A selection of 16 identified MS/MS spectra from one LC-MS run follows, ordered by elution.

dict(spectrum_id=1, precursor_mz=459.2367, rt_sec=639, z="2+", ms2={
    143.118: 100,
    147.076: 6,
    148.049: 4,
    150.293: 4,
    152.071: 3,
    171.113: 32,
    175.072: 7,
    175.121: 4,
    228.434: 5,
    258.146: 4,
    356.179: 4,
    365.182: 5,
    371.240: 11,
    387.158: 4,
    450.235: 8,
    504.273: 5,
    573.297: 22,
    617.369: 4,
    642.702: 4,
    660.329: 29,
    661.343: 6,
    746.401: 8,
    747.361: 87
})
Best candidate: GLSSDSPVR
Chance of being right: 0.98
Alternative assignments: n/a
Fragment annotation:
175.121	y1
371.240	y3
573.297	y5
660.329	y6
747.361	y7
171.113	b2
258.146	b3
365.182	y7-H2O(2+)
143.118	a2
450.235	prec-H2O(2+)
147.076	internal-SS-CO
175.072	internal-SS

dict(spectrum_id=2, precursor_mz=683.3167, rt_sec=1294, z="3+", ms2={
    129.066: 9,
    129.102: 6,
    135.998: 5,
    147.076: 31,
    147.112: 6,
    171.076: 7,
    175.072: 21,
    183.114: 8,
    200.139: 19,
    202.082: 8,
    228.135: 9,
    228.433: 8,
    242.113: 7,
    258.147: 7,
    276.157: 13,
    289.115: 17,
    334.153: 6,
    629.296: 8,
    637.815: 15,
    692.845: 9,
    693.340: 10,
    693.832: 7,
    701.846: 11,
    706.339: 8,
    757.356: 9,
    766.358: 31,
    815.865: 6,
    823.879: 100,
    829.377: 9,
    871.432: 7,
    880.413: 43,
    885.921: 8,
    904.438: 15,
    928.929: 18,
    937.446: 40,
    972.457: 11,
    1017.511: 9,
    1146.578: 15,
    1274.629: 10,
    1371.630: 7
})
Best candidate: SSNLDEQQELVERDEEK
Chance of being right: 0.99
Alternative assignments: n/a
Fragment annotation:
147.112	y1
276.157	y2
904.438	y7
1017.511	y8
1146.578	y9
1274.629	y10
637.815	y10(2+)
701.846	y11(2+)
766.358	y12(2+)
823.879	y13(2+)
880.413	y14(2+)
937.446	y15(2+)
175.072	b2
289.115	b3
129.102	y1-H2O
258.147	y2-H2O
629.296	y10-NH3(2+)
692.845	y11-H2O(2+)
693.340	y11-NH3(2+)
757.356	y12-H2O(2+)
871.432	y14-H2O(2+)
928.929	y15-NH3(2+)
972.457	y16-NH3(2+)
147.076	a2
200.139	internal-NL-CO
202.082	internal-SN
228.135	internal-NL

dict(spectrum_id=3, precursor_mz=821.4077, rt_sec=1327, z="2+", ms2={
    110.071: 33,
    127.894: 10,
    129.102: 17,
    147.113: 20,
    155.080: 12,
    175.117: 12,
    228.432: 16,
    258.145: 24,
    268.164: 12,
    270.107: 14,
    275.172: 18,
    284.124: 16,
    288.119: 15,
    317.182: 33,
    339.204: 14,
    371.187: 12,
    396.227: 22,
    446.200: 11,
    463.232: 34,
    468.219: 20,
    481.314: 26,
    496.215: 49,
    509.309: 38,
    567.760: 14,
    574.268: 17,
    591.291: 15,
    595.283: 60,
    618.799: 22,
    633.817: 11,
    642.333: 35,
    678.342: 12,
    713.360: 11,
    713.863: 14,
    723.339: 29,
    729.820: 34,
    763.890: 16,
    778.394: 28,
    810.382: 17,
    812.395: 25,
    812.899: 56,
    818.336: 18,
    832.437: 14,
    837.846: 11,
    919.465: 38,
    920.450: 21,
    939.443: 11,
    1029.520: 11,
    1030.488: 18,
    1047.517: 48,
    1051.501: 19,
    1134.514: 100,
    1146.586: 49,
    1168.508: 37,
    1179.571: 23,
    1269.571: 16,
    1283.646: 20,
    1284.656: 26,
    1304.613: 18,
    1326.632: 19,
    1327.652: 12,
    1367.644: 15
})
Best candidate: DTAAHVQSQLQGMQK
Chance of being right: 0.99
Alternative assignments: n/a
Fragment annotation:
147.113	y1
275.172	y2
463.232	y4
591.291	y5
832.437	y7
919.465	y8
1047.517	y9
1146.586	y10
1283.646	y11
642.333	y11(2+)
713.360	y13(2+)
763.890	y14(2+)
288.119	b3
496.215	b5
595.283	b6
723.339	b7
810.382	b8
1051.501	b10
1179.571	b11
618.799	b12(2+)
1367.644	b13
129.102	y1-H2O
258.145	y2-NH3
446.200	y4-NH3
574.268	y5-NH3
1029.520	y9-H2O
1030.488	y9-NH3
633.817	y11-NH3(2+)
270.107	b3-H2O
468.219	a5
812.395	prec-H2O(2+)
812.899	prec-NH3(2+)
110.071	imm H
713.863	y13(2+) iso1
1284.656	y11 iso1

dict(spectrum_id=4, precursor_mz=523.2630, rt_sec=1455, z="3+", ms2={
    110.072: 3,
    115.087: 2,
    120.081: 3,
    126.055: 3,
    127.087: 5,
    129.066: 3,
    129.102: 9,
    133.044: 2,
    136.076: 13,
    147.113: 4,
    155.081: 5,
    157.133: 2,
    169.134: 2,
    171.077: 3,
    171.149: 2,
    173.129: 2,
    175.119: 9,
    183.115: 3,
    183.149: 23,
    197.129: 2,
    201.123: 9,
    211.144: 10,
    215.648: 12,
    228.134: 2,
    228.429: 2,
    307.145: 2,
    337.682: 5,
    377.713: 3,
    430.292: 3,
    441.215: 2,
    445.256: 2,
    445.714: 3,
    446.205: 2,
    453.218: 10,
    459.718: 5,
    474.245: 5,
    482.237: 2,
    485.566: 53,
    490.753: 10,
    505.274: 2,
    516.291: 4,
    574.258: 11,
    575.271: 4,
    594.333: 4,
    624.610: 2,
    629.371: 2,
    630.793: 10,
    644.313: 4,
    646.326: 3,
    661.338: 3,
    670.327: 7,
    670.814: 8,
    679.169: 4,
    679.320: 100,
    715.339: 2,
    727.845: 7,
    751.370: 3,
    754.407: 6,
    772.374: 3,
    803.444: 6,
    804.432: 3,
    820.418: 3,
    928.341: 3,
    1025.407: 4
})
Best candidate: LPPLNDEDEDVRR
Chance of being right: 0.99
Alternative assignments: n/a
Fragment annotation:
175.119	y1
430.292	y3
215.648	y3(2+)
337.682	y5(2+)
459.718	y7(2+)
574.258	y9(2+)
630.793	y10(2+)
679.320	y11(2+)
453.218	y11(3+)
727.845	y12(2+)
485.566	y12(3+)
211.144	b2
183.149	a2
228.134	internal-LN

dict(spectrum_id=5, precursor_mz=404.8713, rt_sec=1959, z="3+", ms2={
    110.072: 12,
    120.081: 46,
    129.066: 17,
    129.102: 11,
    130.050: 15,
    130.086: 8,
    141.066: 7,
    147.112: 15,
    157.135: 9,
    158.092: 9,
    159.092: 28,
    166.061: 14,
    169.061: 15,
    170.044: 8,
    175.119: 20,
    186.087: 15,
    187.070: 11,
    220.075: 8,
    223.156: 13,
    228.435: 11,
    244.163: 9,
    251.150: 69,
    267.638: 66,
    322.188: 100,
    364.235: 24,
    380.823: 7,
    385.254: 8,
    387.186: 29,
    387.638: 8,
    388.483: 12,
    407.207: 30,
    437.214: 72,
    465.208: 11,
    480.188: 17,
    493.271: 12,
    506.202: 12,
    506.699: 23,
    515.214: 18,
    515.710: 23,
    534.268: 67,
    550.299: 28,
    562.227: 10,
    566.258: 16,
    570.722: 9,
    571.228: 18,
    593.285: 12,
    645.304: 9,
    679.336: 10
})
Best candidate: IHIEGEPDFR
Chance of being right: 0.99
Alternative assignments: n/a
Fragment annotation:
175.119	y1
322.188	y2
437.214	y3
534.268	y4
267.638	y4(2+)
251.150	b2
364.235	b3
550.299	b5
679.336	b6
158.092	y1-NH3
645.304	y5-H2O
223.156	a2
169.061	internal-EG-H2O
187.070	internal-EG
110.072	imm H
120.081	imm F

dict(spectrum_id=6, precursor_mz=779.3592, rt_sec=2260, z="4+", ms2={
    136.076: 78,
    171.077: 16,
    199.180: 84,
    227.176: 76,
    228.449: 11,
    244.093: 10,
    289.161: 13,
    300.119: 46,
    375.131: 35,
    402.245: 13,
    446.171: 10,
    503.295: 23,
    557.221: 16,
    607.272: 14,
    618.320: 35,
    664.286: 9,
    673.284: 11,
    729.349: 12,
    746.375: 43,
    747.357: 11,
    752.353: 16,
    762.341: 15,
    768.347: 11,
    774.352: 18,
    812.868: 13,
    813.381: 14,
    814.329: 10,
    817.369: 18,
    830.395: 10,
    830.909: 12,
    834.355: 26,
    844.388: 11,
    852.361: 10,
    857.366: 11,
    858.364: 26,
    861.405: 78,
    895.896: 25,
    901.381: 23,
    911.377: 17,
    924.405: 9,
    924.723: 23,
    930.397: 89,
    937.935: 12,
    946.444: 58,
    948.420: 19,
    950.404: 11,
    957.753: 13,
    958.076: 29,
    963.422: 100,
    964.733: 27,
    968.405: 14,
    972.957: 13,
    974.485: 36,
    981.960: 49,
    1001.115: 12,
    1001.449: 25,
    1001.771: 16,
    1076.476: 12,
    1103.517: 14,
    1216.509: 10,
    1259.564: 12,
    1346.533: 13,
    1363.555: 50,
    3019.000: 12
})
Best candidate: LLVSMC[Carbamidomethyl]QGNRDESPSINHQMAQEDAQR
Chance of being right: 0.90
Alternative assignments: n/a
Fragment annotation:
817.369	y7
948.420	y8
1076.476	y9
607.272	y10(2+)
664.286	y11(2+)
812.868	y14(2+)
901.381	y23(3+)
930.397	y24(3+)
963.422	y25(3+)
1001.115	y26(3+)
227.176	b2
199.180	a2
1001.449	y26(3+) iso1

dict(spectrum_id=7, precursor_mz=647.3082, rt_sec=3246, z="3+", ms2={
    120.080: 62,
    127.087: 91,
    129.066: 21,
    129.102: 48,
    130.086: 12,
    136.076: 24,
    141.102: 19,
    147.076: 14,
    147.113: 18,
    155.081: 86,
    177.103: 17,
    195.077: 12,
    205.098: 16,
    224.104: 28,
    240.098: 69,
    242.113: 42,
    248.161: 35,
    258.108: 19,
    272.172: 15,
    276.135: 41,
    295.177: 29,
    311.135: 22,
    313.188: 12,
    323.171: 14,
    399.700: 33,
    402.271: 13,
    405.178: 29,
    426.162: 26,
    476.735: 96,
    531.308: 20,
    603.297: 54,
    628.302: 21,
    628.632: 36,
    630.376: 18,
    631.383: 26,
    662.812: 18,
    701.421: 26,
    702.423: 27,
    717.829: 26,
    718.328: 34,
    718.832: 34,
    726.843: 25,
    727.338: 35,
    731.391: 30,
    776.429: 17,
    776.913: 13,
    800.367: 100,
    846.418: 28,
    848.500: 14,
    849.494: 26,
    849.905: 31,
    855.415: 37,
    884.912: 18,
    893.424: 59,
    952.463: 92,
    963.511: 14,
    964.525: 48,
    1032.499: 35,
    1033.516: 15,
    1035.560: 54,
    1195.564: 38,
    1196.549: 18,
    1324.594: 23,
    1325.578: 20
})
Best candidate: GPSVFQEYWDKPEETK
Chance of being right: 0.99
Alternative assignments: n/a
Fragment annotation:
147.113	y1
248.161	y2
603.297	y5
731.391	y6
846.418	y7
1032.499	y8
1195.564	y9
1324.594	y10
662.812	y10(2+)
726.843	y11(2+)
800.367	y12(2+)
849.905	y13(2+)
893.424	y14(2+)
628.302	y15(3+)
155.081	b2
242.113	b3
717.829	b12(2+)
129.102	y1-H2O
130.086	y1-NH3
718.328	y11-NH3(2+)
884.912	y14-NH3(2+)
224.104	b3-H2O
323.171	b4-H2O
727.338	b7-H2O
127.087	a2
240.098	internal-QE-H2O
258.108	internal-QE
276.135	internal-FQ
405.178	internal-FQE
120.080	imm F
136.076	imm Y
628.632	y15(3+) iso1
718.832	y11-NH3(2+) iso1

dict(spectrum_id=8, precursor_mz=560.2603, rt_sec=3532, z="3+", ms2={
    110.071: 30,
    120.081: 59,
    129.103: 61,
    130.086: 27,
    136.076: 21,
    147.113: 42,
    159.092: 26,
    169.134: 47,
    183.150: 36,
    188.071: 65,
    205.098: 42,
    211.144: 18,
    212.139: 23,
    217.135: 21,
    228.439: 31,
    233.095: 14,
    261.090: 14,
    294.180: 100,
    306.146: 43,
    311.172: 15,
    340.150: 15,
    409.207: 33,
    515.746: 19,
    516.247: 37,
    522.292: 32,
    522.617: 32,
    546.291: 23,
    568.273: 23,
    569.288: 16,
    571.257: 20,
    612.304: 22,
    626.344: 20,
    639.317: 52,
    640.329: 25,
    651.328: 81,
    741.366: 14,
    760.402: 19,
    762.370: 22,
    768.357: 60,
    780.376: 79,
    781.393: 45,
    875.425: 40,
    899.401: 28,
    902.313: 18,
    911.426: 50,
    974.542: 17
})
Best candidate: KFYEAEMEELDFK
Chance of being right: 0.99
Alternative assignments: n/a
Fragment annotation:
147.113	y1
294.180	y2
409.207	y3
522.292	y4
651.328	y5
780.376	y6
911.426	y7
568.273	b4
639.317	b5
768.357	b6
899.401	b7
129.103	y1-H2O
130.086	y1-NH3
762.370	y6-H2O
233.095	internal-EM-CO
261.090	internal-EM
120.081	imm F
136.076	imm Y

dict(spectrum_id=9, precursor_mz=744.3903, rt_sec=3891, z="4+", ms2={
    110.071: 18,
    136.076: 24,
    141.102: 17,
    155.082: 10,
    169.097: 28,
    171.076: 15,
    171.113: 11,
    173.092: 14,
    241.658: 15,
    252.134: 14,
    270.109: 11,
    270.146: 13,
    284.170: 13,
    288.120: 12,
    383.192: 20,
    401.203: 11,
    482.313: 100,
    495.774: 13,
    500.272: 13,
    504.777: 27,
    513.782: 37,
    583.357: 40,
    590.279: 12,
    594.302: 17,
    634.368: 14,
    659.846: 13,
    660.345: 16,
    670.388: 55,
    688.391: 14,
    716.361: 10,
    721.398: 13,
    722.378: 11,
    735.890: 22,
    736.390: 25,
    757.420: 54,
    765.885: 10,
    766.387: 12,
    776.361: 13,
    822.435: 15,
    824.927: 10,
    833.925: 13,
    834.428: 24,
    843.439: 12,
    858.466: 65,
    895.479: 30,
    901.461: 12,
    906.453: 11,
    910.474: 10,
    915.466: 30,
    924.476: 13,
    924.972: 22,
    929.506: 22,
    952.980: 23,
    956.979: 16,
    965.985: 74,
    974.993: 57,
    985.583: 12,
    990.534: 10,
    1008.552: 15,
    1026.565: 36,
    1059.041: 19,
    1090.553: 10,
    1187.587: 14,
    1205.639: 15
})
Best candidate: EASIVVSVLHSPHSGPSYTPATSSTPPIR
Chance of being right: 0.90
Alternative assignments: n/a
Fragment annotation:
482.313	y4
241.658	y4(2+)
583.357	y5
670.388	y6
757.420	y7
858.466	y8
929.506	y9
1026.565	y10
513.782	y10(2+)
766.387	y15(2+)
288.120	b3
401.203	b4
500.272	b5
722.378	b14(2+)
924.476	b18(2+)
974.993	b19(2+)
1059.041	b21(2+)
1008.552	y10-H2O
504.777	y10-H2O(2+)
270.109	b3-H2O
383.192	b4-H2O
833.925	b17-H2O(2+)
915.466	b18-H2O(2+)
965.985	b19-H2O(2+)
1187.587	b24-H2O(2+)
173.092	a2
141.102	internal-PA-CO
155.082	internal-GP
169.097	internal-PA
252.134	internal-TPA-H2O
270.146	internal-TPA
110.071	imm H
136.076	imm Y
834.428	b17-H2O(2+) iso1
924.972	b18(2+) iso1

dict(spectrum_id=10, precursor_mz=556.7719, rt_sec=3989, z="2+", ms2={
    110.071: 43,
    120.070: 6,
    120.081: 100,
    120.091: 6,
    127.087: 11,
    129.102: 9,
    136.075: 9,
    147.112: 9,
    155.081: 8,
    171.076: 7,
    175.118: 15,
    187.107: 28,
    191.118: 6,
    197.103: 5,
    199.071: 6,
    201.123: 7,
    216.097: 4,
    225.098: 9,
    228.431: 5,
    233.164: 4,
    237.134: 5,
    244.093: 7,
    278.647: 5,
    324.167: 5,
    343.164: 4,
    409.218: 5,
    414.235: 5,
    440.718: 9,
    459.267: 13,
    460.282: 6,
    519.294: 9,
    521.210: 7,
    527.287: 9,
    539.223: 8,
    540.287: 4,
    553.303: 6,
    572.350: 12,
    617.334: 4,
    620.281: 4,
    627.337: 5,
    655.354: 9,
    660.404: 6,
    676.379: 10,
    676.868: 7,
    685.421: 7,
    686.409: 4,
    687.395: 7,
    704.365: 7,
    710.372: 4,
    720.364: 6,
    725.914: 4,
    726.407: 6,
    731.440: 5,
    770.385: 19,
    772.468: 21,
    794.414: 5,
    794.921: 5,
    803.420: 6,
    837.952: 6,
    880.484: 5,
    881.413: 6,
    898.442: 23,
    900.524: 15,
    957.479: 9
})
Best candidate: DVQDVFSFR
Chance of being right: 0.99
Alternative assignments: n/a
Fragment annotation:
175.118	y1
409.218	y3
278.647	y4(2+)
655.354	y5
770.385	y6
898.442	y7
343.164	b3
881.413	y7-NH3
440.718	y7-H2O(2+)
187.107	a2
120.081	imm F

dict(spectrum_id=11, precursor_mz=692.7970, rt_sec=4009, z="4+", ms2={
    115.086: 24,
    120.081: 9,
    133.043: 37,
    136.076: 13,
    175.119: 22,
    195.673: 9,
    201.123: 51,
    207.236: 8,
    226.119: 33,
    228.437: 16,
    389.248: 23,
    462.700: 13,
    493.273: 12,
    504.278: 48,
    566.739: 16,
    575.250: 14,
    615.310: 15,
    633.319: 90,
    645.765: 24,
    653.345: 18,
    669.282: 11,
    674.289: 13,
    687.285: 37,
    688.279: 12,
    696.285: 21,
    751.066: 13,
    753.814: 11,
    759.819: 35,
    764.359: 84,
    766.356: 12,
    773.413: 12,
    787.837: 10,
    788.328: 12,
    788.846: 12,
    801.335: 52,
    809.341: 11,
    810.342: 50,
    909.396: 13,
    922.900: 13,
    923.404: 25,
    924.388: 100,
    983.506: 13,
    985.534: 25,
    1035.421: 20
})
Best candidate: DLPWAHC[Carbamidomethyl]NHSWNTPQC[Carbamidomethyl]MEDTLR
Chance of being right: 0.90
Alternative assignments: n/a
Fragment annotation:
175.119	y1
389.248	y3
504.278	y4
633.319	y5
764.359	y6
924.388	y7
462.700	y7(2+)
575.250	y9(2+)
759.819	b12(2+)
810.342	b13(2+)
922.900	b15(2+)
615.310	y5-H2O
1035.421	y8-NH3
566.739	y9-NH3(2+)
674.289	y11-NH3(2+)
801.335	b13-H2O(2+)
201.123	a2
226.119	internal-PQ
133.043	imm C(cam)
923.404	b15(2+) iso1

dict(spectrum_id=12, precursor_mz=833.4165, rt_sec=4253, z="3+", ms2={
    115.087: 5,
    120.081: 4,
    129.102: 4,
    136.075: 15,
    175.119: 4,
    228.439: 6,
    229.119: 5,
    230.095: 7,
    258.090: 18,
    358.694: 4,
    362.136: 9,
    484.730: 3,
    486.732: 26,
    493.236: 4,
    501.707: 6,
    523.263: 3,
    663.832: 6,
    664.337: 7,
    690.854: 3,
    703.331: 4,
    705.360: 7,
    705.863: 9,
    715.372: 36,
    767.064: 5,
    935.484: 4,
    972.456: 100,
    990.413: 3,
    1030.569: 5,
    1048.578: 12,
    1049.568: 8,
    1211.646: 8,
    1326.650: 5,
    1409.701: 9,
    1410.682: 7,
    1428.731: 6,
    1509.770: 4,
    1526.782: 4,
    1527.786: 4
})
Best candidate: VEANLHGLTLYDTVPC[Carbamidomethyl]PVTNER
Chance of being right: 0.90
Alternative assignments: n/a
Fragment annotation:
175.119	y1
715.372	y6
972.456	y8
486.732	y8(2+)
229.119	b2
664.337	b6
935.484	b9
1048.578	b10
1211.646	b11
1326.650	b12
663.832	b12(2+)
1526.782	b14
1030.569	b10-H2O
1409.701	b13-H2O
1410.682	b13-NH3
705.360	b13-H2O(2+)
1509.770	b14-NH3
230.095	internal-PC[Carbamidomethyl]-CO
258.090	internal-PC[Carbamidomethyl]
136.075	imm Y
705.863	b13-H2O(2+) iso1
1527.786	b14 iso1

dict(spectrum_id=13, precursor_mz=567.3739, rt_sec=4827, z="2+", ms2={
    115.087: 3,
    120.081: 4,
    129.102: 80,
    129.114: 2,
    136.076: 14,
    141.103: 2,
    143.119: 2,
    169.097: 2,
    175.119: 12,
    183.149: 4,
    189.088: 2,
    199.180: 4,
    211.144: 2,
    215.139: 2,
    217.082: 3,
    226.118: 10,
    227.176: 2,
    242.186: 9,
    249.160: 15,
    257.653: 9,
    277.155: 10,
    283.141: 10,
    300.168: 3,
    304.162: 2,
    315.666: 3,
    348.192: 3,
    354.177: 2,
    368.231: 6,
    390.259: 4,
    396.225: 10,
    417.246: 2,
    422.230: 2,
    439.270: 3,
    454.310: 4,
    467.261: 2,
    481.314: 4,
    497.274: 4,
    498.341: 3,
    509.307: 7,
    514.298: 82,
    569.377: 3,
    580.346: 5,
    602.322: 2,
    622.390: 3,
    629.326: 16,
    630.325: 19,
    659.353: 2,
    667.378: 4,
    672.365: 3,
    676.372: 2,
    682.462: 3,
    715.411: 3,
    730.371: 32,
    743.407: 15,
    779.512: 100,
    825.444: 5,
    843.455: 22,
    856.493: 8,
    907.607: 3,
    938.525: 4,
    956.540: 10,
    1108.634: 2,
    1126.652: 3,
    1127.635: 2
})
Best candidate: [Acetyl]-ALKPLAPLLR
Chance of being right: 0.99
Alternative assignments: n/a
Fragment annotation:
175.119	y1
498.341	y4
569.377	y5
682.462	y6
779.512	y7
390.259	y7(2+)
907.607	y8
454.310	y8(2+)
481.314	y4-NH3
129.114	imm R

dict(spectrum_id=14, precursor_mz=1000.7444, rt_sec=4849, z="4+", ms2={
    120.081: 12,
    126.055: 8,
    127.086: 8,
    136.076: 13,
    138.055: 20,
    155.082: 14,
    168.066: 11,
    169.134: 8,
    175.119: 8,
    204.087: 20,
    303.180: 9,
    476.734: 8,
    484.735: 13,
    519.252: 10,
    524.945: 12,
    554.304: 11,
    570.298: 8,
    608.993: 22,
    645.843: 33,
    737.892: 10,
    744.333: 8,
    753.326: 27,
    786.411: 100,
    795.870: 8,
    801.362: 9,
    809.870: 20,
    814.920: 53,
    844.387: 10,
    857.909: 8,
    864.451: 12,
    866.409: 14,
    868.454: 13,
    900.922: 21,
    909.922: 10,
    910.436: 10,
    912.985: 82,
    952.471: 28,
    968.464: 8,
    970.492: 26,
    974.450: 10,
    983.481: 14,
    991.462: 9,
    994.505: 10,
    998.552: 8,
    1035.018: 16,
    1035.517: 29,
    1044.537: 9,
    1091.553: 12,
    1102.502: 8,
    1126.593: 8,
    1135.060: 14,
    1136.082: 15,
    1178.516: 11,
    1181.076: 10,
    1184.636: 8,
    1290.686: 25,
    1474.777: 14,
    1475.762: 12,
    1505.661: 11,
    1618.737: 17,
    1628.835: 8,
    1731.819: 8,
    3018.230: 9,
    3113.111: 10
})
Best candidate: AENEAGVGHPSEPTEILSIEDPVGPPSPPLDLHVTDAGR
Chance of being right: 0.90
Alternative assignments: n/a
Fragment annotation:
175.119	y1
303.180	y3
519.252	y5
868.454	y8
983.481	y9
1290.686	y12
645.843	y12(2+)
1474.777	y14
737.892	y14(2+)
786.411	y15(2+)
1628.835	y16
814.920	y16(2+)
864.451	y17(2+)
912.985	y18(2+)
608.993	y18(3+)
970.492	y19(2+)
1035.018	y20(2+)
1091.553	y21(2+)
1135.060	y22(2+)
1178.516	b12
1505.661	b15
753.326	b15(2+)
1618.737	b16
809.870	b16(2+)
1731.819	b17
866.409	b17(2+)
909.922	b18(2+)
744.333	b15-H2O(2+)
801.362	b16-NH3(2+)
857.909	b17-NH3(2+)
900.922	b18-H2O(2+)
127.086	internal-GP-CO
155.082	internal-GP
1035.517	y20(2+) iso1

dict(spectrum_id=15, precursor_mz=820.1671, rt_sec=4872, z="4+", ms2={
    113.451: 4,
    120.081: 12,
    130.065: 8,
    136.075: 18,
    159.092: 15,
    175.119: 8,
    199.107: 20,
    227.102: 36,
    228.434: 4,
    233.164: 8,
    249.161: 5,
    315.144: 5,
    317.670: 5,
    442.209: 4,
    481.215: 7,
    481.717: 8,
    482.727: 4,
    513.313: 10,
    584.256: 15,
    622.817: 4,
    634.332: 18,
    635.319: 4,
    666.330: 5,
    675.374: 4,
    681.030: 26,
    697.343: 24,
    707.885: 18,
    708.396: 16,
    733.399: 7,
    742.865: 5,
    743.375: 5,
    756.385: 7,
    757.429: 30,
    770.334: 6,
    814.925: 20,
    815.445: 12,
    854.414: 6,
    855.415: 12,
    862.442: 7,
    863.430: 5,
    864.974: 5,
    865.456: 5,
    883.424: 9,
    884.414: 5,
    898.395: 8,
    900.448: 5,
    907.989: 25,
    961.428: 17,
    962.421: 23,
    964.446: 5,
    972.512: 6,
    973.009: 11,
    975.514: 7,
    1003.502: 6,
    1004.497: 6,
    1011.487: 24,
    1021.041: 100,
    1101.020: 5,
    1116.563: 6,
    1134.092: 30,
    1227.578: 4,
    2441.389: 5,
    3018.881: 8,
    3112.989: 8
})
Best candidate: IPEDEIWQPEPESVDVPARPITNTFLER
Chance of being right: 0.90
Alternative assignments: n/a
Fragment annotation:
175.119	y1
707.885	y12(2+)
757.429	y13(2+)
907.989	y16(2+)
972.512	y17(2+)
1021.041	y18(2+)
681.030	y18(3+)
1134.092	y20(2+)
756.385	y20(3+)
584.256	b5
697.343	b6
883.424	b7
1011.487	b8
862.442	y7-H2O
863.430	y7-NH3
975.514	y8-H2O
199.107	internal-PE-CO
227.102	internal-PE
315.144	internal-WQ
770.334	internal-PEDEIW
120.081	imm F
159.092	imm W
973.009	y17(2+) iso1

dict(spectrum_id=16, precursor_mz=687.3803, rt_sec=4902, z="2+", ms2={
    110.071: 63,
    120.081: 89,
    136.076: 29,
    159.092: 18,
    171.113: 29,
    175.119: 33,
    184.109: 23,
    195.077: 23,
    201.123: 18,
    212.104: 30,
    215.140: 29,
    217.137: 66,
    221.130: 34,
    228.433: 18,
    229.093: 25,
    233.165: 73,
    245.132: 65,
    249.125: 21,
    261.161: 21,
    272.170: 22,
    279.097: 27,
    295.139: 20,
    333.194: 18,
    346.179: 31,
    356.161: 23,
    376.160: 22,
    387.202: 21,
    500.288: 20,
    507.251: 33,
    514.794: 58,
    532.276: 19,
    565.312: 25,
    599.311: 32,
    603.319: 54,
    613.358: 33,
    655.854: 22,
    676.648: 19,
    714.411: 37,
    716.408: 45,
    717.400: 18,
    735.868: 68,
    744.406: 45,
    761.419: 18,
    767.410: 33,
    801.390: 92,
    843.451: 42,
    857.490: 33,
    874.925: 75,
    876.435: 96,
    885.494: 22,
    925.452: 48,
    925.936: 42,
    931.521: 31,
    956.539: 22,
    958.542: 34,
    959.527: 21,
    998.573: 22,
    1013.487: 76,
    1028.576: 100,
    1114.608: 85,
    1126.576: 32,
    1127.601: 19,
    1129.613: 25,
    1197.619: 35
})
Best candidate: MLTPGIELSVWK
Chance of being right: 0.90
Alternative assignments: n/a
Fragment annotation:
333.194	y2
761.419	y6
931.521	y8
1028.576	y9
514.794	y9(2+)
1129.613	y10
565.312	y10(2+)
245.132	b2
346.179	b3
744.406	y6-NH3
857.490	y7-NH3
217.137	a2
159.092	imm W

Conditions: Taxon: Rattus norvegicus. Conditions of this sample: material: decellularized polycaprolactone fiber reinforced biotube. Digestion was done with trypsin. Instrument: Orbitrap Fusion (fragmentation by HCD).